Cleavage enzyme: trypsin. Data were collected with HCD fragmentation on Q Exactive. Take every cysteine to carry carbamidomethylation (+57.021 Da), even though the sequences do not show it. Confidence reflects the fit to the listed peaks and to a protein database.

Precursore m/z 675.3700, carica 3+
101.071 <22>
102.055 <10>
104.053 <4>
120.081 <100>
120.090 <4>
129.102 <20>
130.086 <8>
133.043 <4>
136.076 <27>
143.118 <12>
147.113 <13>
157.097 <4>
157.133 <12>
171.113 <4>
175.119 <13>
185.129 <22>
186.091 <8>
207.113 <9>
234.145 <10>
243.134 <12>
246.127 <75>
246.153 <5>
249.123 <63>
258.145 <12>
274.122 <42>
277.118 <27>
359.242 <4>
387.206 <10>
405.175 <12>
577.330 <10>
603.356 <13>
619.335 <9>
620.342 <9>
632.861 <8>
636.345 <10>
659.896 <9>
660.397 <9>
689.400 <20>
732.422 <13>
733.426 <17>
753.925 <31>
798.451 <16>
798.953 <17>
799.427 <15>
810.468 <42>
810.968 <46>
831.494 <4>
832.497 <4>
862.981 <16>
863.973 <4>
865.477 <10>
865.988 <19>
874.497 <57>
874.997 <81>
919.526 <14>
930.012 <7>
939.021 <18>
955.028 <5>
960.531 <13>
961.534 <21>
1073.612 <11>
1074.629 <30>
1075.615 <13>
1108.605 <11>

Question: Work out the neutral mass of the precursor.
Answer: From (m/z − 1.00728) × 3 we get 2023.088 Da.

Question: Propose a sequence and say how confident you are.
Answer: FEQLELRPVLYNYLAR
Estimated confidence: 99%
Lower-ranked matches: none

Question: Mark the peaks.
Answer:
immonium F: 120.081
y14^2 isotope: 874.997
a2: 249.123
y14^2: 874.497
y13^2 isotope: 810.968
y13^2: 810.468
y12^2: 753.925
immonium Y: 136.076
b2: 277.118
int. LA: 185.129
immonium Q: 101.071
y11^2: 689.400
y14-NH3^2: 865.988
y15^2: 939.021
y1: 175.119
int. LA-CO: 157.133
b3: 405.175
int. LE: 243.134
y9: 1108.605
immonium E: 102.055
y14-H2O^2: 865.477
y5: 636.345
y10^2: 632.861
y15-H2O^2: 930.012
y2: 246.153
y3: 359.242

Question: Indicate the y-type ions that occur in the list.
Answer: y1, y2, y3, y5, y9, y10, y11, y12, y13, y14 and y15.

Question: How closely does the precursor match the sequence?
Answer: Calc. m/z 675.3703, error -0.5 ppm.